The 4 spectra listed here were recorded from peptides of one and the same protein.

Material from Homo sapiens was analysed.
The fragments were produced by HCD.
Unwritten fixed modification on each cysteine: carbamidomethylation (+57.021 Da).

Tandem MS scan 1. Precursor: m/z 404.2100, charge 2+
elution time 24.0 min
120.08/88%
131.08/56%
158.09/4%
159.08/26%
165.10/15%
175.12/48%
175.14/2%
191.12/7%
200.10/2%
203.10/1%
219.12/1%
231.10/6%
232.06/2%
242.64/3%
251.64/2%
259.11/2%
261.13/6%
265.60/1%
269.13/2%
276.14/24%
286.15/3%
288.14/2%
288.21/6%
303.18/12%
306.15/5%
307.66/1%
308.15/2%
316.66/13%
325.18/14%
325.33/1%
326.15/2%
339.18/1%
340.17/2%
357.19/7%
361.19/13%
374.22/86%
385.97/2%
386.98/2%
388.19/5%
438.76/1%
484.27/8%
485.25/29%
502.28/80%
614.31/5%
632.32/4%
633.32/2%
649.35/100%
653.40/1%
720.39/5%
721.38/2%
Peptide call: SAFQAQR, 99%
Labelled peaks: 175.12 [y1+ +R], 303.18 [y2+ +Q], 374.22 [y3+ +A], 502.28 [y4+ +Q], 251.64 [y4++], 649.35 [y5+ +F], 325.18 [y5++], 720.39 [y6+ +A], 159.08 [b2+ +SA], 306.15 [b3+ +F], 158.09 [y1-NH3+], 286.15 [y2-NH3+], 357.19 [y3-NH3+], 484.27 [y4-H2O+], 485.25 [y4-NH3+], 632.32 [y5-NH3+], 316.66 [y5-NH3++], 288.14 [b3-H2O+], 131.08 [a2+], 191.12 [internal AF-CO], 200.10 [internal QA], 219.12 [internal AF], 276.14 [internal FQ], 120.08 [immonium F]

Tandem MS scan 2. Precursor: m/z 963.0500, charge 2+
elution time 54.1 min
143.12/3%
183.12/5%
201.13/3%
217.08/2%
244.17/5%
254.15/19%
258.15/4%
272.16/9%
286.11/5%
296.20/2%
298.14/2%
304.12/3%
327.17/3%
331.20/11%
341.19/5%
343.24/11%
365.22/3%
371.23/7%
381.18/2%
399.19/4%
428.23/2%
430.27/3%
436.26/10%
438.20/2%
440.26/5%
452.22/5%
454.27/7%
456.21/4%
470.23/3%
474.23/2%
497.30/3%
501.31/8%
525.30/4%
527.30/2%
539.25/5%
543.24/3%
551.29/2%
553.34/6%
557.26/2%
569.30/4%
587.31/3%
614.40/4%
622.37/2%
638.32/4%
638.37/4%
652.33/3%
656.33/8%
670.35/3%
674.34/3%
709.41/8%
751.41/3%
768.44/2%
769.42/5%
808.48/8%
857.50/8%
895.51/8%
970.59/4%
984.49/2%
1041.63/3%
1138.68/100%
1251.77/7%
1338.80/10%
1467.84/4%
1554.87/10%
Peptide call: LSAVSESIPALGWIAVSPK, 99%
Labelled peaks: 244.17 [y2+ +PK], 331.20 [y3+ +S], 430.27 [y4+ +V], 501.31 [y5+ +A], 857.50 [y8+ +GWI], 970.59 [y9+ +L], 1041.63 [y10+ +A], 1138.68 [y11+ +P], 1251.77 [y12+ +I], 1338.80 [y13+ +S], 1467.84 [y14+ +E], 1554.87 [y15+ +S], 201.13 [b2+ +LS], 272.16 [b3+ +A], 371.23 [b4+ +V], 587.31 [b6+ +SE], 674.34 [b7+ +S], 183.12 [b2-H2O+], 254.15 [b3-H2O+], 440.26 [b5-H2O+], 569.30 [b6-H2O+], 656.33 [b7-H2O+], 769.42 [b8-H2O+], 343.24 [a4+], 217.08 [internal SE], 258.15 [internal SAV], 286.11 [internal SES-H2O], 304.12 [internal SES], 428.23 [internal ALGW], 638.37 [internal PALGWI]

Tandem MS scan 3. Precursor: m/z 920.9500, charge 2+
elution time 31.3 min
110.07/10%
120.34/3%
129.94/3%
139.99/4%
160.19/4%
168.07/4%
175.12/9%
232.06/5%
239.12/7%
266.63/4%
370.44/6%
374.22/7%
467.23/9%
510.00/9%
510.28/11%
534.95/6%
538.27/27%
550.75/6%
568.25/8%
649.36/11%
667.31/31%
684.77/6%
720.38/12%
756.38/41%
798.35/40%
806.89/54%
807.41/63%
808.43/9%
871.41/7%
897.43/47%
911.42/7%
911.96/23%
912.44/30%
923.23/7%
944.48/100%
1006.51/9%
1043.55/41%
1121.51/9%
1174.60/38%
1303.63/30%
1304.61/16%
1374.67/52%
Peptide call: VETHAEMVHSAFQAQR, 99%
Labelled peaks: 175.12 [y1+ +R], 374.22 [y3+ +AQ], 649.36 [y5+ +FQ], 720.38 [y6+ +A], 807.41 [y7+ +S], 944.48 [y8+ +H], 1043.55 [y9+ +V], 1174.60 [y10+ +M], 1303.63 [y11+ +E], 1374.67 [y12+ +A], 756.38 [y13++ +H], 806.89 [y14++ +T], 871.41 [y15++ +E], 467.23 [b4+], 538.27 [b5+ +A], 667.31 [b6+ +E], 798.35 [b7+ +M], 897.43 [b8+ +V], 1121.51 [b10+ +HS], 510.28 [a5+], 911.96 [precursor-H2O++], 912.44 [precursor-NH3++], 239.12 [internal TH], 110.07 [immonium H]

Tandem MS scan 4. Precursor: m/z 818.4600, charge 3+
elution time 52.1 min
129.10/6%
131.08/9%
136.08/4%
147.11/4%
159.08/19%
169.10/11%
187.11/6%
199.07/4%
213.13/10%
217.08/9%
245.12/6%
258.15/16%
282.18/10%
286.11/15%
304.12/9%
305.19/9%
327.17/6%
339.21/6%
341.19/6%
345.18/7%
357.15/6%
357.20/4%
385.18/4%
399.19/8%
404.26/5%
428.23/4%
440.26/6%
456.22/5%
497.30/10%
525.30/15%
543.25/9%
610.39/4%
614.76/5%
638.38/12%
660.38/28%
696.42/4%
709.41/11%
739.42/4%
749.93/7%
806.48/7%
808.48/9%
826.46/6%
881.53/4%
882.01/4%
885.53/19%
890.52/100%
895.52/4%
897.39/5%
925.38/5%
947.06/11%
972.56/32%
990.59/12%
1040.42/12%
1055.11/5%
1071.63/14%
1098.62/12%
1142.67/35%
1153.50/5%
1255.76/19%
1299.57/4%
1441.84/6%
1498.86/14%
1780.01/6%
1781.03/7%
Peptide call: SAVSESIPALGWIAVSPKPGPYVK, 99%
Labelled peaks: 147.11 [y1+ +K], 660.38 [y6+], 885.53 [y8+ +PK], 972.56 [y9+ +S], 1071.63 [y10+ +V], 1142.67 [y11+ +A], 1255.76 [y12+ +I], 1441.84 [y13+ +W], 1498.86 [y14+ +G], 749.93 [y14++], 806.48 [y15++ +L], 890.52 [y17++ +PA], 947.06 [y18++ +I], 990.59 [y19++ +S], 1055.11 [y20++ +E], 1098.62 [y21++ +S], 159.08 [b2+ +SA], 258.15 [b3+ +V], 345.18 [b4+ +S], 129.10 [y1-H2O+], 882.01 [y17-NH3++], 327.17 [b4-H2O+], 456.22 [b5-H2O+], 543.25 [b6-H2O+], 131.08 [a2+], 169.10 [internal PA], 187.11 [internal VS], 199.07 [internal SE-H2O], 217.08 [internal SE], 282.18 [internal IPA], 286.11 [internal SES-H2O], 304.12 [internal SES], 339.21 [internal PALG], 357.20 [internal LGW], 136.08 [immonium Y]

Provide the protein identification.
Adenylyl cyclase-associated protein 2 (CAP2, P40123).

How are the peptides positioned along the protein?
VETHAEMVHSAFQAQR (71-86), SAFQAQR (80-86), LSAVSESIPALGWIAVSPK (133-151), SAVSESIPALGWIAVSPKPGPYVK (134-157).

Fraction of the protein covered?
9% coverage, from 41 of 477 residues.